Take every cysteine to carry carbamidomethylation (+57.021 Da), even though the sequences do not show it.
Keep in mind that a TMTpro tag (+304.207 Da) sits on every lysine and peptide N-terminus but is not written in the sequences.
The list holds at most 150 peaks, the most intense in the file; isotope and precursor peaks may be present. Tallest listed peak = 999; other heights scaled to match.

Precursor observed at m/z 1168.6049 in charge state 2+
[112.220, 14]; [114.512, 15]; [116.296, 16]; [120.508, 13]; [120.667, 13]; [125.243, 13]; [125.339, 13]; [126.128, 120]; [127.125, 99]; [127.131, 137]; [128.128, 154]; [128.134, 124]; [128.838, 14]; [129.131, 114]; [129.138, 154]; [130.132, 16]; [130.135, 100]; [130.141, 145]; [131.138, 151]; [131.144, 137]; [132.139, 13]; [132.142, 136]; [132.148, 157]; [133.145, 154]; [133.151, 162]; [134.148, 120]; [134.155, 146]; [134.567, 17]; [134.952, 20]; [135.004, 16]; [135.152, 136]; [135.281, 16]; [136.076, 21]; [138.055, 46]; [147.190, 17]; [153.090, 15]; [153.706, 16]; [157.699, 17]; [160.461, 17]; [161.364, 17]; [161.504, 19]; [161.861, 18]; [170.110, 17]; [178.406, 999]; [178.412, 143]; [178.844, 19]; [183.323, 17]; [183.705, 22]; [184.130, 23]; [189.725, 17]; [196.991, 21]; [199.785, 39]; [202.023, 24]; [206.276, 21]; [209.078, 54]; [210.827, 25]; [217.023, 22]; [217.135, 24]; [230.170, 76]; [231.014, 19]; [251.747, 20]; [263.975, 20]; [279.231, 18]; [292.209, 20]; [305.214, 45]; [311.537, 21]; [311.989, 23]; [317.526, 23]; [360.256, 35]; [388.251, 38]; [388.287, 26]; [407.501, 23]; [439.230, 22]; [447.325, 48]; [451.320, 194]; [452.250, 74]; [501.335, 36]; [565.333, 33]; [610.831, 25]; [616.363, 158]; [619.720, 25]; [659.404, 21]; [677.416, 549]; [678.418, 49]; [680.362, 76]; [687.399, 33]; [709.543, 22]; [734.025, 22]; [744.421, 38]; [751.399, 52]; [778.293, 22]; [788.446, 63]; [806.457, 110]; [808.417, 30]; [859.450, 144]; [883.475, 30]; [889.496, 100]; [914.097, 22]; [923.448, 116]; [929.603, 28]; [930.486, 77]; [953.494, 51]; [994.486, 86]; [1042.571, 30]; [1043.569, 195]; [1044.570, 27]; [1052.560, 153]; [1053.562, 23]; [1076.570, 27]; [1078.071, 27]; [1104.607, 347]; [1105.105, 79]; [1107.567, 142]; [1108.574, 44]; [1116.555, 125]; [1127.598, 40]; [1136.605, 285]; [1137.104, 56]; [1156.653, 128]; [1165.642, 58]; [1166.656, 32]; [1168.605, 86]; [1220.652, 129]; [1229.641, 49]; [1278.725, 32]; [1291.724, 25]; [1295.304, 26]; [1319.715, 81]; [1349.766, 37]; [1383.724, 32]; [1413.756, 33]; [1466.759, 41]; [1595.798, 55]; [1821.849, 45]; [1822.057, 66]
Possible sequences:
1) M[Oxidation]IDAGDALIYM[Oxidation]EPEK (secure)
Formula: C90[13C]14H168N18[15N]4O33S2 | Precursor mass error: +0.7 ppm | Backbone bonds with an ion: 13 of 14 | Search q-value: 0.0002 | Measured neutral mass: 2335.195 Da | Order not fixed by the main ion series: P13-E14
Identified fragments: y3 = 677.416, p-64^2+ = 1136.605, b8-64 = 1043.569, y1 = 451.320, tag reporter = 133.151, b3-64 = 616.363, tag reporter = 132.148, tag reporter = 128.128, tag reporter = 129.138, tag reporter = 133.145, y6-64 = 1052.560, tag reporter = 131.138, tag reporter = 134.155, tag reporter = 130.141, b6-64 = 859.450, b8 = 1107.567, tag reporter = 127.131, tag reporter = 131.144, tag reporter = 135.152, tag reporter = 132.142, b9 = 1220.652, b9-64 = 1156.653, y6 = 1116.555, tag reporter = 128.134, tag reporter = 126.128, tag reporter = 134.148, b6 = 923.448, tag reporter = 129.131, y4 = 806.457, y5-64 = 889.496, tag reporter = 130.135, tag reporter = 127.125, b7 = 994.486, p^2+ = 1168.605, b10-64 = 1319.715, b7-64 = 930.486, b3 = 680.362, b1 = 452.250, y4-18 = 788.446, y7-64 = 1165.642, p-64^2+ isotope = 1137.104, b12-64 = 1595.798, b4 = 751.399, y5 = 953.494, y3 isotope = 678.418, y7 = 1229.641, cleaved tag = 305.214, b8 isotope = 1108.574, b11-64 = 1466.759, b5-64 = 744.421, y9-64 = 1349.766, b2-64 = 501.335, b2 = 565.333, b4-64 = 687.399, y9 = 1413.756, y8-64 = 1278.725, b10 = 1383.724, y7-64 isotope = 1166.656, b5 = 808.417, b8-64 isotope = 1044.570, y6-64 isotope = 1053.562, y3-18 = 659.404, imm(Y) = 136.076, tag reporter = 130.132, tag reporter = 132.139

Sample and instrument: Species sampled: Homo sapiens. The proteins were cleaved with trypsin. Acquired on Orbitrap Fusion Lumos with HCD.